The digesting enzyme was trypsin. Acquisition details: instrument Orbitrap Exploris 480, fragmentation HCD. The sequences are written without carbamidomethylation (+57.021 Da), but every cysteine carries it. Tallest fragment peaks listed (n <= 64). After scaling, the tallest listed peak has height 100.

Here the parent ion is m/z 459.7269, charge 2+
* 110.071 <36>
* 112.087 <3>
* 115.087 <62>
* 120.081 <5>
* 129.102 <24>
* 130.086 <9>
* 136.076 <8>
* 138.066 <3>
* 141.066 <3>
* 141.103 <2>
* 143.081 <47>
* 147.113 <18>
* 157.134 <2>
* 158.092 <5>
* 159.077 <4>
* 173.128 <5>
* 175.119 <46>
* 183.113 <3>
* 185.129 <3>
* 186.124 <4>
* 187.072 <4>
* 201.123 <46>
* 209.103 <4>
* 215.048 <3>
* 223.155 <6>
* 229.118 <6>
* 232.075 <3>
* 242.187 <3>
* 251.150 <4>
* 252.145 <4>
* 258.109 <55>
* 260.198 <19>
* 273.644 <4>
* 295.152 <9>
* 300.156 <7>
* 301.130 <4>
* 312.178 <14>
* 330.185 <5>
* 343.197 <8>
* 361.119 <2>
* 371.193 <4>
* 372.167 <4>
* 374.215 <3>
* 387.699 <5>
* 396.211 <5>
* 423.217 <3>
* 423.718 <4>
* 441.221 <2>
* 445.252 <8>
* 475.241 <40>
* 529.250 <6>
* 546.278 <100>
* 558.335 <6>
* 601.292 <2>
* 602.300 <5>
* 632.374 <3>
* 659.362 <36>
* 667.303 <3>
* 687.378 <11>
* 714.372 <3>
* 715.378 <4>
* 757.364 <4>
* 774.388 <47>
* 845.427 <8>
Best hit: ACELAAQR
Match confidence: good, 90%
Next best: -
Modifications: only the fixed ones
Calculated monoisotopic mass: 917.4389 Da
Matched intensity: 11%
Backbone bonds with an ion: 5 of 7
Residues whose order the peaks leave open: A1-C2, A6-Q7
What each peak is:
y1 175.119
y3 374.215
y4 445.252
y5 558.335
y6 687.378
b2 232.075
b3 361.119
y1-NH3 158.092
imm R-NH3 112.087